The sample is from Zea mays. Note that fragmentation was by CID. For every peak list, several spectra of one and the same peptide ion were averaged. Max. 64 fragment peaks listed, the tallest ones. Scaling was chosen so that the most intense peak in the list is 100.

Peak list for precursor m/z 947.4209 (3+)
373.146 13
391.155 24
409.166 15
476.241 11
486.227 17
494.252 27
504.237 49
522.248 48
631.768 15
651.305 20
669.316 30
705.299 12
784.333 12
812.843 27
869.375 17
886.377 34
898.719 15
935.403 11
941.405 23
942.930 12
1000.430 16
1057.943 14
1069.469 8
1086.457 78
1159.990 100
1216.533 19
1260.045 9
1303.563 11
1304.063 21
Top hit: FSSSIFGDDIFGSAFGGGPDGHGMHAGGR [very likely]
PTMs: none | Calculated monoisotopic mass: 2839.2409 Da | Bonds covered: 12 of 28
Peak identities: 631.768 (y14^2+), 705.299 (y15^2+), 784.333 (y17^2+), 812.843 (y18^2+), 886.377 (y19^2+), 1000.430 (y21^2+), 1057.943 (y22^2+), 1086.457 (y23^2+), 1159.990 (y24^2+), 1260.045 (y26^2+), 1303.563 (y27^2+), 869.375 (y27^3+), 409.166 (b4), 522.248 (b5), 669.316 (b6), 1069.469 (b10), 1216.533 (b11), 391.155 (b4-H2O), 504.237 (b5-H2O), 651.305 (b6-H2O), 494.252 (a5), 941.405 (prec-H2O^3+), 1304.063 (y27^2+ iso1)